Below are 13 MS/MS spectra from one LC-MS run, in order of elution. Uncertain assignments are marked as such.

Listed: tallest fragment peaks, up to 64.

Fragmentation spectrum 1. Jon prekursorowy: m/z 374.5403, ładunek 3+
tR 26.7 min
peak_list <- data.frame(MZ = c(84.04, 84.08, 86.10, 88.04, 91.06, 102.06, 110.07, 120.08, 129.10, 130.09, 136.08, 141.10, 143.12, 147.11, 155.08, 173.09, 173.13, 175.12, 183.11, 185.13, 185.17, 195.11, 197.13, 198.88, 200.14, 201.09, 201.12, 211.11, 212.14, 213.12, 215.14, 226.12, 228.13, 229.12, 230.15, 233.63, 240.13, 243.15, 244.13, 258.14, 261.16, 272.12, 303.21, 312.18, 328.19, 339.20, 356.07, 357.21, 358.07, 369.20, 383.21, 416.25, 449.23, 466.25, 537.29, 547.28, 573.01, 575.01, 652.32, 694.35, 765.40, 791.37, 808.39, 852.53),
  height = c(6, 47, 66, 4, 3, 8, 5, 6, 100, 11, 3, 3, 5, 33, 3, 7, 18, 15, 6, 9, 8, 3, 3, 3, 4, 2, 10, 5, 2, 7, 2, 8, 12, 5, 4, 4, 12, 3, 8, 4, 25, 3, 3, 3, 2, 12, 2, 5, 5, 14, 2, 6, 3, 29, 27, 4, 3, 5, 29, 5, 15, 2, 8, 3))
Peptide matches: {"[+57.0215]-VTVIDAPGHR": "70%"}
Precursor neutral mass: 1120.599 Da
Interpreted peaks: [(86.10, "L/I immonium"), (88.04, "D immonium"), (110.07, "H immonium"), (129.10, "a1"), (155.08, "int. PG"), (173.13, "int. TV-CO"), (175.12, "y1"), (183.11, "int. TV-H2O"), (201.12, "int. TV"), (226.12, "int. APG"), (229.12, "int. ID"), (230.15, "a2"), (233.63, "y4^2"), (240.13, "b2-H2O"), (258.14, "b2"), (312.18, "y2"), (328.19, "int. VID"), (339.20, "b3-H2O"), (357.21, "b3"), (369.20, "y3"), (449.23, "y4-NH3"), (466.25, "y4"), (537.29, "y5"), (652.32, "y6"), (765.40, "y7")]

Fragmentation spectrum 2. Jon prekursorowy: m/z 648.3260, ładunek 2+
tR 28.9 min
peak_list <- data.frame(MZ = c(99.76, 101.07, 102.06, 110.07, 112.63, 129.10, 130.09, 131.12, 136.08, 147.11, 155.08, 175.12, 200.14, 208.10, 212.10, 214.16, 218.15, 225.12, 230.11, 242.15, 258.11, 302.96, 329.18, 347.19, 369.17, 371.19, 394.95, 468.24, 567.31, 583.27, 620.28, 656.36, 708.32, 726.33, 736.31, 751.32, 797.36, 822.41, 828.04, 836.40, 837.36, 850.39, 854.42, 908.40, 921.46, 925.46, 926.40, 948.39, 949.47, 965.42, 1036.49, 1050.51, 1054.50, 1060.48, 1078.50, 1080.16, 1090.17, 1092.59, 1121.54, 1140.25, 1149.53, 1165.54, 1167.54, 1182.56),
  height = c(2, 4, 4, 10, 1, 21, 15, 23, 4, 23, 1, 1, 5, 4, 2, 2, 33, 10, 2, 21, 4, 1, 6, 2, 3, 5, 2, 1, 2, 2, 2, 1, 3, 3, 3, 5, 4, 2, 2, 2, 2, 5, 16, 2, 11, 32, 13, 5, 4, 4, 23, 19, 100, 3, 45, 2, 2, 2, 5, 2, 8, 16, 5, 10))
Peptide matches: {"IQEAGTEVVEAK and a sodium ion in place of a proton (+21.982 Da), position not fixed by the fragments": "90%"}
Protein match: Malate dehydrogenase (G4VBJ0); Precursor neutral mass: 1294.637 Da
Interpreted peaks: [(101.07, "Q immonium"), (102.06, "E immonium"), (129.10, "y1-H2O"), (130.09, "y1-NH3"), (147.11, "y1"), (200.14, "y2-H2O"), (212.10, "int. AGT-H2O"), (214.16, "a2"), (218.15, "y2"), (225.12, "b2-NH3"), (230.11, "int. AGT"), (242.15, "b2"), (258.11, "int. QE"), (329.18, "y3-H2O"), (347.19, "y3"), (371.19, "b3"), (583.27, "b6-NH3"), (751.32, "b7"), (850.39, "b8"), (854.42, "y8"), (921.46, "a9"), (925.46, "y9"), (949.47, "b9"), (1036.49, "y10-H2O"), (1050.51, "a10"), (1054.50, "y10"), (1060.48, "b10-H2O"), (1078.50, "b10"), (1121.54, "a11"), (1149.53, "b11"), (1165.54, "y11-NH3"), (1182.56, "y11")]

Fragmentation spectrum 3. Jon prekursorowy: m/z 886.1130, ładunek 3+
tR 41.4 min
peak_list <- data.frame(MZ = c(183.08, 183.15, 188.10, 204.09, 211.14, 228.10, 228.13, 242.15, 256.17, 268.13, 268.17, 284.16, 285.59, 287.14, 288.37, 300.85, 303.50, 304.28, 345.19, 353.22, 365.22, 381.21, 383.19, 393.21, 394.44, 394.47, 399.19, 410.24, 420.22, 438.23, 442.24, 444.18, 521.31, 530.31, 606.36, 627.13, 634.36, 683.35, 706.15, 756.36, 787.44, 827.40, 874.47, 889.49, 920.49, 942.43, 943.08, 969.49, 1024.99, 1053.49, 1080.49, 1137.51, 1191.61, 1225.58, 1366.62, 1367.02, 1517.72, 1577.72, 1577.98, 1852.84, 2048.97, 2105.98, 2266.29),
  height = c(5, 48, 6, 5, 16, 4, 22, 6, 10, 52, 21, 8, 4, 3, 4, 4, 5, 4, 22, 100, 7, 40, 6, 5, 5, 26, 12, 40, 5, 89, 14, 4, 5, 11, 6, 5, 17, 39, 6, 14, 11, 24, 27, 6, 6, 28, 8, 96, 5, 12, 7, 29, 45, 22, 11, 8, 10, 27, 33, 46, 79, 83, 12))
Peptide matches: {"GIP[+15.9949]GPLGPVGEVGQP[+15.9949]GQDGRP[+15.9949]GPQGER": "35%"}
Precursor neutral mass: 2655.317 Da
Interpreted peaks: [(256.17, "a3"), (268.13, "int. P[+15.9949]GP"), (268.17, "int. GPL"), (284.16, "b3"), (287.14, "y2-NH3"), (365.22, "int. PLGP"), (381.21, "int. IP[+15.9949]GP"), (383.19, "int. PVGE"), (410.24, "a5"), (420.22, "b5-H2O"), (438.23, "b5"), (521.31, "int. PLGPVG"), (756.36, "y7"), (969.49, "y9"), (1024.99, "y20^2"), (1053.49, "y21^2"), (1852.84, "y18"), (2048.97, "y20"), (2105.98, "y21")]

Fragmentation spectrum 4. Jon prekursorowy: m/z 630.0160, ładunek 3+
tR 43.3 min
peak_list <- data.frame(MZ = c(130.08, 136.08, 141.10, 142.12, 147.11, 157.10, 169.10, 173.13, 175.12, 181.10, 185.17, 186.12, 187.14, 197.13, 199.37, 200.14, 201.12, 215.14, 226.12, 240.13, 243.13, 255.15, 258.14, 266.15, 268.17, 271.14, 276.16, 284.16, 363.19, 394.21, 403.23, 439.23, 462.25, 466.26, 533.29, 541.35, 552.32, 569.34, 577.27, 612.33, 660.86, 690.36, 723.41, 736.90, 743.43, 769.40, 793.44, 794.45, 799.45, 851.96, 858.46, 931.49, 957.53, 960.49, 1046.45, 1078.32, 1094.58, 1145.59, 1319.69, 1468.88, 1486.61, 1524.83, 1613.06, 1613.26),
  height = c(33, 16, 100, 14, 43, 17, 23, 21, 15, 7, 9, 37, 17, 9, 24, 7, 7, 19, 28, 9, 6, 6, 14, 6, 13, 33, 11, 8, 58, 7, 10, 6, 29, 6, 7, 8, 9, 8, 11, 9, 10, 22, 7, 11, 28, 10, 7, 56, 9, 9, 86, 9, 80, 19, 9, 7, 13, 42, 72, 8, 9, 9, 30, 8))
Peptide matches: {"[+57.0215]-KGVNLPGAHVDLPAVSEK": "70%"}
Precursor neutral mass: 1887.026 Da
Interpreted peaks: [(130.08, "y1-NH3"), (141.10, "int. PA-CO"), (147.11, "y1"), (157.10, "int. GV"), (169.10, "int. PA"), (186.12, "b1"), (226.12, "b2-NH3"), (258.14, "y2-H2O"), (268.17, "int. LPG"), (271.14, "int. GVN"), (276.16, "y2"), (363.19, "y3"), (439.23, "b4-NH3"), (462.25, "y4"), (466.26, "b9^2"), (533.29, "y5"), (541.35, "a5"), (552.32, "b5-NH3"), (569.34, "b5"), (577.27, "int. PGAHVD"), (612.33, "y6-H2O"), (723.41, "b7"), (743.43, "y7"), (794.45, "b8"), (851.96, "y17^2"), (858.46, "y8"), (957.53, "y9"), (1094.58, "y10"), (1319.69, "y13")]

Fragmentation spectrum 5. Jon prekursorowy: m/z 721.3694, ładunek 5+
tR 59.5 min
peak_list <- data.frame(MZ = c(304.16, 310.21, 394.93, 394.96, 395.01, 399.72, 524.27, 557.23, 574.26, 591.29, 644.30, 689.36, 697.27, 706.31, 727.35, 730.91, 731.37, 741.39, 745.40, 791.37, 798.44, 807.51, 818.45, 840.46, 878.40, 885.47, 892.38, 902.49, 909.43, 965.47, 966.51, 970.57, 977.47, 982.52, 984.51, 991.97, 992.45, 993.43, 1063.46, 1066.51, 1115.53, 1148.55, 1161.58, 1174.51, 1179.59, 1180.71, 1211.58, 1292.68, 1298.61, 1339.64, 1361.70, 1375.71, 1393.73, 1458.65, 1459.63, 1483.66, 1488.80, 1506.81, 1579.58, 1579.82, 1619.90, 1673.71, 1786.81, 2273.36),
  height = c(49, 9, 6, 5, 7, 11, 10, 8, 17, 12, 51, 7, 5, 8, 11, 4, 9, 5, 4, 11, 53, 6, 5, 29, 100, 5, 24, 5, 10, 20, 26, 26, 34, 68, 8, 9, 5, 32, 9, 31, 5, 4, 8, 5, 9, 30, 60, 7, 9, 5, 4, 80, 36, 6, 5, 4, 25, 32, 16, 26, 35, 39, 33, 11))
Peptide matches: {"KVSC[+57.0215]PVIGGHSGITILPVISQC[+57.0215]SPHVSFPQDER via the M+1 peak": "90%"}
PTMs: carbamidomethylation on C4 and carbamidomethylation on C22; Bonds covered: 15 of 32; Protein match: Malate dehydrogenase (G4VBJ0); Precursor neutral mass: 3601.811 Da (M+1 peak); Residues the ladder does not order: K1-G12, P17-V18, S20-Q21, P24-H25, P29-D31, E32-R33
Interpreted peaks: [(304.16, "y2"), (310.21, "int. PVI"), (644.30, "y5"), (745.40, "b15-NH3^2"), (791.37, "y6"), (878.40, "y7"), (977.47, "y8"), (991.97, "y17^2"), (1161.58, "b12-H2O"), (1179.59, "b12"), (1211.58, "y10"), (1292.68, "b13"), (1298.61, "y11"), (1375.71, "b14-H2O"), (1393.73, "b14"), (1458.65, "y12"), (1488.80, "b15-H2O"), (1506.81, "b15"), (1619.90, "b16"), (1673.71, "y14"), (1786.81, "y15")]

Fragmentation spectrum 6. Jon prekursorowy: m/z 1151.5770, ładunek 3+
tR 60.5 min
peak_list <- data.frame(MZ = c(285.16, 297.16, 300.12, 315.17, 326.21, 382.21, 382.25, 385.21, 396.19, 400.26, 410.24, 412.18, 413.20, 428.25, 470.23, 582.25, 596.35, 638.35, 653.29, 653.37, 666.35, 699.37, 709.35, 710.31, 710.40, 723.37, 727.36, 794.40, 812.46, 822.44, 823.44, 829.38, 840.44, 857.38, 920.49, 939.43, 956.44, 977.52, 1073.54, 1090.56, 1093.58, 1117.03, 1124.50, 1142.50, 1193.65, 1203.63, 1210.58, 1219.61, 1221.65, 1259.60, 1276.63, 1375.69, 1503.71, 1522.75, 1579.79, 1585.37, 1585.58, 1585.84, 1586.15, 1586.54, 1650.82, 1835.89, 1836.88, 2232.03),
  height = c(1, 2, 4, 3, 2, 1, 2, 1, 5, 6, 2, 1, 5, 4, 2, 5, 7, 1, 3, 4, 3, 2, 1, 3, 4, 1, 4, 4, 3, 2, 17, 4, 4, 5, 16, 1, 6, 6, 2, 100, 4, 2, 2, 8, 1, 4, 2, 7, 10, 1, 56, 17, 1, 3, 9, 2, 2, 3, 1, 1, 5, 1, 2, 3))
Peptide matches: {"GLSGLP[+15.9949]GEIGPVGAP[+15.9949]GPQGEAGFVGEP[+15.9949]GPP[+15.9949]GGPGPIGR": "65%"}
Precursor neutral mass: 3451.709 Da
Interpreted peaks: [(297.16, "b4-H2O"), (300.12, "int. P[+15.9949]GE"), (315.17, "b4"), (396.19, "int. P[+15.9949]GPQ"), (400.26, "a5"), (410.24, "b5-H2O"), (412.18, "int. PQGE"), (413.20, "int. LP[+15.9949]GE"), (428.25, "b5"), (470.23, "int. P[+15.9949]GEIG"), (582.25, "int. P[+15.9949]GPQGE"), (596.35, "y6"), (653.37, "y7"), (699.37, "a8"), (709.35, "b8-H2O"), (710.40, "y8"), (727.36, "b8"), (812.46, "a9"), (822.44, "b9-H2O"), (823.44, "y9"), (840.44, "b9"), (920.49, "y10"), (977.52, "y11"), (1073.54, "y12-NH3"), (1090.56, "y12"), (1093.58, "b12"), (1193.65, "a14"), (1203.63, "b14-H2O"), (1219.61, "y13"), (1221.65, "b14"), (1259.60, "y14-NH3"), (1276.63, "y14"), (1375.69, "y15"), (1522.75, "y16"), (1579.79, "y17"), (1650.82, "y18"), (1836.88, "y20")]

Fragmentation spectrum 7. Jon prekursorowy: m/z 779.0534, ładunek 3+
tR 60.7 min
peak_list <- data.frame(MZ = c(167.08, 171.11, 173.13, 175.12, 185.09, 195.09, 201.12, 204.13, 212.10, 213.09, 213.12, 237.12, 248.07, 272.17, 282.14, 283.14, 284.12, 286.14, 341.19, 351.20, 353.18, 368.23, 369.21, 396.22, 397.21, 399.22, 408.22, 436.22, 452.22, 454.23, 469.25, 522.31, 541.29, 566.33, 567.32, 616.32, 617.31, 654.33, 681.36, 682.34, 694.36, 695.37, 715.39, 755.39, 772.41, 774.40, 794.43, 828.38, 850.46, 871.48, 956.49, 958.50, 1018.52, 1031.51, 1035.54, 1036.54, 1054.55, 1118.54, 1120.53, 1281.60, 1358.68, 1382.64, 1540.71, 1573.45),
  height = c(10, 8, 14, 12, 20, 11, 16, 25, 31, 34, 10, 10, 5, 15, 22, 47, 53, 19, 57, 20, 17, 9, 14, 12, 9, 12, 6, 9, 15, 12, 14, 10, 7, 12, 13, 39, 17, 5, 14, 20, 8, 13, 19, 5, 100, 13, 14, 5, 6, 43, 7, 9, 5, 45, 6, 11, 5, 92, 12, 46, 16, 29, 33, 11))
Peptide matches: {"PN[+0.9840]AIGIDLGTTYSC[+57.0215]VGVFQHGK": "90%", "PNAIGIDLGTTYSC[+57.0215]VGVFQHGK via the M+1 peak": "5%"}
A deamidated peptide is hard to tell from a heavier isotope of the unmodified one.
PTMs: deamidation on N2 and carbamidomethylation on C14; Error: +3.0 ppm; Bonds covered: 18 of 21; Precursor neutral mass: 2334.138 Da; Residues the ladder does not order: P1-N2, G9-T10, G21-K22
Interpreted peaks (first sequence): [(171.11, "int. IG"), (185.09, "a2"), (195.09, "int. HG"), (204.13, "y2"), (213.09, "b2"), (248.07, "int. SC[+57.0215]"), (284.12, "b3"), (286.14, "int. GID"), (341.19, "y3"), (369.21, "a4"), (397.21, "b4"), (399.22, "int. IGID"), (436.22, "b5-H2O"), (454.23, "b5"), (469.25, "y4"), (567.32, "b6"), (616.32, "y5"), (682.34, "b7"), (715.39, "y6"), (772.41, "y7"), (871.48, "y8"), (1031.51, "y9"), (1036.54, "b11-H2O"), (1054.55, "b11"), (1118.54, "y10"), (1281.60, "y11"), (1382.64, "y12"), (1540.71, "y14")]

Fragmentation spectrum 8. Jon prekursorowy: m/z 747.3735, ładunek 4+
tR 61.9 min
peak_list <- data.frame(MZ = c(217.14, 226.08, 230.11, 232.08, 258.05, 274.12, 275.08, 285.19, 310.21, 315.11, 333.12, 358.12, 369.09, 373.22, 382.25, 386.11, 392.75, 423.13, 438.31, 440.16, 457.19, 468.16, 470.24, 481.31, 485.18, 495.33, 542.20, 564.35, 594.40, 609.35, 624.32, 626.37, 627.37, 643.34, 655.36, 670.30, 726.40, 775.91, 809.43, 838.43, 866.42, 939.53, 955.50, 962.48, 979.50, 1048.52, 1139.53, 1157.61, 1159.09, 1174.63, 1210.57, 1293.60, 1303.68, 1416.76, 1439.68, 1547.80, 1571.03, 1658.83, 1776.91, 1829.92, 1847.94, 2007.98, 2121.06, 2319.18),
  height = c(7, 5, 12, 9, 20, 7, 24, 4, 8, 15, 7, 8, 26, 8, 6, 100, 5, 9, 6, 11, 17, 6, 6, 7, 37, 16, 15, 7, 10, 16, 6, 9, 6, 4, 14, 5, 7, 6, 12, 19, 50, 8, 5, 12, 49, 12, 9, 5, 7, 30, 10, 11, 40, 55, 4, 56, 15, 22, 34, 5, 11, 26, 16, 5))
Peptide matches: {"C[+57.0215]NQ[-17.0265]VGKPVIC[+57.0215]ATQMLESMTTKPRPTR": "65%", "C[+57.0215]N[-17.0265]QVGKPVIC[+57.0215]ATQMLESMTTKPRPTR": "10%"}
The peaks do not settle the modification site.
Precursor neutral mass: 2985.465 Da
Interpreted peaks (first sequence): [(226.08, "int. NQ[-17.0265]"), (230.11, "int. TQ"), (232.08, "int. C[+57.0215]A"), (258.05, "b2-NH3"), (274.12, "int. IC[+57.0215]"), (275.08, "b2"), (285.19, "int. VGK"), (310.21, "int. PVI"), (315.11, "int. C[+57.0215]AT-H2O"), (333.12, "int. C[+57.0215]AT"), (358.12, "a3"), (369.09, "b3-NH3"), (373.22, "y3"), (382.25, "int. VGKP"), (386.11, "b3"), (438.31, "int. KPVI"), (457.19, "a4"), (468.16, "b4-NH3"), (470.24, "int. PVIC[+57.0215]"), (485.18, "b4"), (542.20, "b5"), (609.35, "y5-NH3"), (626.37, "y5"), (643.34, "y11-H2O^2"), (670.30, "b6"), (838.43, "y14^2"), (866.42, "b8"), (939.53, "y8-NH3"), (962.48, "b9-NH3"), (979.50, "b9"), (1139.53, "b10"), (1157.61, "y10-NH3"), (1159.09, "y20^2"), (1174.63, "y10"), (1210.57, "b11"), (1293.60, "b12-H2O"), (1303.68, "y11"), (1416.76, "y12"), (1439.68, "b13"), (1547.80, "y13"), (1658.83, "y14-NH3"), (1776.91, "y15"), (1829.92, "y16-H2O"), (1847.94, "y16"), (2007.98, "y17"), (2121.06, "y18")]

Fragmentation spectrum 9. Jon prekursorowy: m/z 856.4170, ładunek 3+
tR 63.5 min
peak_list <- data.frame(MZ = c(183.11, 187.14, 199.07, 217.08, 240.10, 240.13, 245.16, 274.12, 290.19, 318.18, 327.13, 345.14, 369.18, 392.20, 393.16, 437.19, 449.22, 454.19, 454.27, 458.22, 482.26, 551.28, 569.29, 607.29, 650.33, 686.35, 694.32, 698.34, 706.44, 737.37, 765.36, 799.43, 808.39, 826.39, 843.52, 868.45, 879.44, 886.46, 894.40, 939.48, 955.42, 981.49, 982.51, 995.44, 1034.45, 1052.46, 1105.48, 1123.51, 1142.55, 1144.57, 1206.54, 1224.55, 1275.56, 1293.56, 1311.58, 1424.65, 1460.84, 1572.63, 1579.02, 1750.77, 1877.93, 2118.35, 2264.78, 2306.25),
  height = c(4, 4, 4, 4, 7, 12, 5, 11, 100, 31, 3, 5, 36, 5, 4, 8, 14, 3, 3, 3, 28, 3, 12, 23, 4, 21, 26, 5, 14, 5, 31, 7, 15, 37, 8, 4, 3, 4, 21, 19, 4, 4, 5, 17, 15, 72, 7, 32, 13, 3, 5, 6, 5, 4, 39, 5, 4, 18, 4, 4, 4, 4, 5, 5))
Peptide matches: {"[+57.0215]-IFPAAELSEQISTAGTEASGTGNMK": "65%"}
Precursor neutral mass: 2566.229 Da
Interpreted peaks: [(199.07, "int. SE-H2O"), (217.08, "int. SE"), (240.13, "int. PAA"), (290.19, "a2"), (318.18, "b2"), (327.13, "int. SEQ-H2O"), (345.14, "int. SEQ"), (369.18, "int. PAAE"), (392.20, "y3"), (449.22, "y4"), (458.22, "int. LSEQ"), (482.26, "int. PAAEL"), (569.29, "int. PAAELS"), (607.29, "y6"), (686.35, "b6"), (694.32, "y7"), (765.36, "y8"), (799.43, "b7"), (868.45, "b8-H2O"), (886.46, "b8"), (894.40, "y9"), (995.44, "y10"), (1034.45, "y11-H2O"), (1052.46, "y11"), (1105.48, "y12-H2O"), (1123.51, "y12"), (1206.54, "y13-H2O"), (1224.55, "y13"), (1311.58, "y14")]

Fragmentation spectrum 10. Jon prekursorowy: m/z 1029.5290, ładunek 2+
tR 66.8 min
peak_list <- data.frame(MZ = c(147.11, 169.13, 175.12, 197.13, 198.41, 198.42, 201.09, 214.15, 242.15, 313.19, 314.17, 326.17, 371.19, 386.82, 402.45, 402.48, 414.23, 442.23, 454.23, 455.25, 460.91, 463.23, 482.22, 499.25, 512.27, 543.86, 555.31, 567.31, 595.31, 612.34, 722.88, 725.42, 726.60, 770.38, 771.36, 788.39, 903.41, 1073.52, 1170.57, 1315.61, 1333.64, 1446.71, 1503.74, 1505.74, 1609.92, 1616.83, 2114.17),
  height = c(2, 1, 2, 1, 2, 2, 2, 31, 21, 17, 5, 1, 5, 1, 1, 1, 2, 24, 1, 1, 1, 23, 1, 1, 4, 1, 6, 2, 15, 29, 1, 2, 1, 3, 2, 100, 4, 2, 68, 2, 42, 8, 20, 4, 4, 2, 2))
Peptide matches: {"[+57.0215]-AIAELGIYPAVDPLDSNSR": "70%"}
Precursor neutral mass: 2057.043 Da
Interpreted peaks: [(175.12, "y1"), (201.09, "int. AE"), (214.15, "a2"), (242.15, "b2"), (313.19, "b3"), (314.17, "int. IAE"), (326.17, "int. DPL"), (371.19, "int. AELG"), (414.23, "a4"), (442.23, "b4"), (463.23, "y4"), (555.31, "b5"), (612.34, "b6"), (725.42, "b7"), (770.38, "y7-H2O"), (771.36, "y7-NH3"), (788.39, "y7"), (903.41, "y8"), (1073.52, "y10"), (1170.57, "y11"), (1333.64, "y12"), (1446.71, "y13"), (1503.74, "y14"), (1616.83, "y15")]

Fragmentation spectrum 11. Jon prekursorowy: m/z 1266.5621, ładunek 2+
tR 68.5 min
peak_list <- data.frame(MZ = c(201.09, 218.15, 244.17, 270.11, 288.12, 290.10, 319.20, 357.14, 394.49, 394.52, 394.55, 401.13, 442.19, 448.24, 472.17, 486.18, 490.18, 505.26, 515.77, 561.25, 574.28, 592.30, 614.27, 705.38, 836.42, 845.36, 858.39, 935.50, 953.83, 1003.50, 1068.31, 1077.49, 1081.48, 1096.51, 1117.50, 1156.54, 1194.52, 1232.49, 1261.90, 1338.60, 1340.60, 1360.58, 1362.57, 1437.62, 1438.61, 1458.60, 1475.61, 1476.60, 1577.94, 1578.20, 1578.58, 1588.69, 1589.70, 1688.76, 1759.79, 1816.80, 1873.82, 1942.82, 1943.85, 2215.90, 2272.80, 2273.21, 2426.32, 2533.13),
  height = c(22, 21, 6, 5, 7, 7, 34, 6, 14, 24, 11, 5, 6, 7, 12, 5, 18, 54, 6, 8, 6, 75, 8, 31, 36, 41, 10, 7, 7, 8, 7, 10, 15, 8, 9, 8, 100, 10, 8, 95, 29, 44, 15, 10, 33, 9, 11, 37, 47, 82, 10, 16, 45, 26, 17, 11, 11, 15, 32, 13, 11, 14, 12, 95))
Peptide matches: {"AESSDVANAVLDGADC[+57.0215]VMLSGETAK with a sodium ion in place of a proton (+21.982 Da) (unlocalised)": "90%"}
Protein match: Pyruvate kinase (A0A3Q0KH21); Precursor neutral mass: 2531.110 Da
Interpreted peaks: [(201.09, "b2"), (218.15, "y2"), (270.11, "b3-H2O"), (288.12, "b3"), (290.10, "int. SSD"), (319.20, "y3"), (357.14, "b4-H2O"), (448.24, "y4"), (472.17, "b5-H2O"), (490.18, "b5"), (505.26, "y5"), (574.28, "y6-H2O"), (592.30, "y6"), (705.38, "y7"), (836.42, "y8"), (845.36, "b9"), (935.50, "y9"), (1077.49, "y10-H2O"), (1194.52, "b12"), (1338.60, "y13"), (1437.62, "b15"), (1458.60, "y14-NH3"), (1475.61, "y14"), (1588.69, "y15"), (1943.85, "y19")]

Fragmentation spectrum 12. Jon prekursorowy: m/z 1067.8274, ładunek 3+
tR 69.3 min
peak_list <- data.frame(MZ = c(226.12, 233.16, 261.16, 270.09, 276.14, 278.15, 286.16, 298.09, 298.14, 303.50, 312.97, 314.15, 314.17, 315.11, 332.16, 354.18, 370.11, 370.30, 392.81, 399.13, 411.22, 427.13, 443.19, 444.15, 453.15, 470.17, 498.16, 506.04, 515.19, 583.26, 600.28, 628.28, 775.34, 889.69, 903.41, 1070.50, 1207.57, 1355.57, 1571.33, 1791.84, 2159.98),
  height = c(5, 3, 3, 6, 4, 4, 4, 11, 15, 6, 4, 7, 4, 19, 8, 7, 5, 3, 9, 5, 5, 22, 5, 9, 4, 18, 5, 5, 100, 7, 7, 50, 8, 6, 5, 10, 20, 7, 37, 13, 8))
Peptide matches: {"[+57.0215]-C[+57.0215]PEALFQPSFLGM[+15.9949]ESAGVHETTFNSIMK": "30%", "[+57.0215]-C[+57.0215]PEALFQP[+15.9949]SFLGMESAGVHETTFNSIMK": "5%"}
The peaks do not settle the modification site.
Precursor neutral mass: 3200.460 Da
Interpreted peaks (first sequence): [(226.12, "int. QP"), (233.16, "int. LF-CO"), (261.16, "int. LF"), (276.14, "int. FQ"), (278.15, "y2"), (298.14, "int. PEA"), (314.15, "int. PSF-H2O"), (314.17, "int. EAL"), (315.11, "b2"), (332.16, "int. PSF"), (411.22, "int. PEAL"), (444.15, "b3"), (515.19, "b4"), (600.28, "a5"), (628.28, "b5"), (775.34, "b6"), (903.41, "b7"), (1207.57, "y10")]

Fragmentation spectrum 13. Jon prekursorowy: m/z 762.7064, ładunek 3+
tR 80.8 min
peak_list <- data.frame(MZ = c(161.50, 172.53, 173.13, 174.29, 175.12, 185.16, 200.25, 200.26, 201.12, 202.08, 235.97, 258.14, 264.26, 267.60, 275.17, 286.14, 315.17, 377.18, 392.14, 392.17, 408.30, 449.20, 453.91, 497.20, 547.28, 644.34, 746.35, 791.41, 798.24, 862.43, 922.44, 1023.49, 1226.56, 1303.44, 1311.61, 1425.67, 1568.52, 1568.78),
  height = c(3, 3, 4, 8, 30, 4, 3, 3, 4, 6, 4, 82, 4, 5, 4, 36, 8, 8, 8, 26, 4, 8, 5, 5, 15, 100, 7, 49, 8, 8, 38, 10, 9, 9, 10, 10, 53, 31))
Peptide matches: {"[+57.0215]-DLYSNIVLSGGSTMFPGISDR": "65%"}
Precursor neutral mass: 2285.097 Da
Interpreted peaks: [(173.13, "int. LS-CO"), (175.12, "y1"), (201.12, "int. LS"), (202.08, "int. SN"), (258.14, "a2"), (286.14, "b2"), (315.17, "int. SNI"), (377.18, "y3"), (449.20, "b3"), (547.28, "y5"), (644.34, "y6"), (791.41, "y7"), (862.43, "b7"), (922.44, "y8"), (1023.49, "y9"), (1311.61, "y13")]

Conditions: Species: Schistosoma mansoni. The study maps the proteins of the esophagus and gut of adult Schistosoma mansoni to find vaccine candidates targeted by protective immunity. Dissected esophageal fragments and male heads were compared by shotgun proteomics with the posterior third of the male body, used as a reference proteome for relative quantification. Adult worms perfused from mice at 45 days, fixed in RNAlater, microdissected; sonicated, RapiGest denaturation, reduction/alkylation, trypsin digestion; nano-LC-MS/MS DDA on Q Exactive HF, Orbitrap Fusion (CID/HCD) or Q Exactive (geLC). The sample: material: esophageal fragment; time: adult, 45 days after mouse infection. For digestion, trypsin was used.